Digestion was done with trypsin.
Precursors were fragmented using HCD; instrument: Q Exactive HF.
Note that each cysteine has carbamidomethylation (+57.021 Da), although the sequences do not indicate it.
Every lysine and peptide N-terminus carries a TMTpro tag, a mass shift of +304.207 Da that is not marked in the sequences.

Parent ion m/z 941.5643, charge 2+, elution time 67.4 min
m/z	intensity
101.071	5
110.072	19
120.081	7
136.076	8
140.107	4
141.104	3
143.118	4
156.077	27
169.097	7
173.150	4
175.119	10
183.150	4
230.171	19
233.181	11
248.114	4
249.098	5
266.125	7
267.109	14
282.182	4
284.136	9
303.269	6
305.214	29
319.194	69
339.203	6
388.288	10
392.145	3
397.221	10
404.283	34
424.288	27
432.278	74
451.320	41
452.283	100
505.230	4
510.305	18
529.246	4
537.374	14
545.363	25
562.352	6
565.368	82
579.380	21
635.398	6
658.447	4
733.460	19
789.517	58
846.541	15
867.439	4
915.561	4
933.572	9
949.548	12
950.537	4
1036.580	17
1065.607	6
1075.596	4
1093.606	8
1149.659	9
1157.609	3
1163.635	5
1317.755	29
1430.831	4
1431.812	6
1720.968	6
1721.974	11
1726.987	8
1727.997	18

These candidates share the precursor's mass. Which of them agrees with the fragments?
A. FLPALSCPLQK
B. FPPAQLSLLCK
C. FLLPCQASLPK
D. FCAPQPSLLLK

A
In terms of matched b and y ions, the counts are 15 for A, 4 for B, 6 for C and 4 for D.

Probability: 0.99
Fragment matches: imm. Q (101.07); imm. F (120.08); internal PA-CO (141.10); internal PA (169.10); internal LPA (282.18); cleaved tag (305.21); internal PLQ (339.20); a_1 (424.29); y_1 (451.32); b_1 (452.28); internal PALSC (529.25); a_2 (537.37); y_2-NH3 (562.35); b_2 (565.37); y_2 (579.38); b_4 (733.46); y_4 (789.52); b_5 (846.54); b_6-H2O (915.56); b_6 (933.57); y_5 (949.55); y_6 (1036.58); a_7 (1065.61); b_7-H2O (1075.60); b_7 (1093.61); y_7 (1149.66); y_9 (1317.76); y_10 (1430.83); b_10 (1431.81)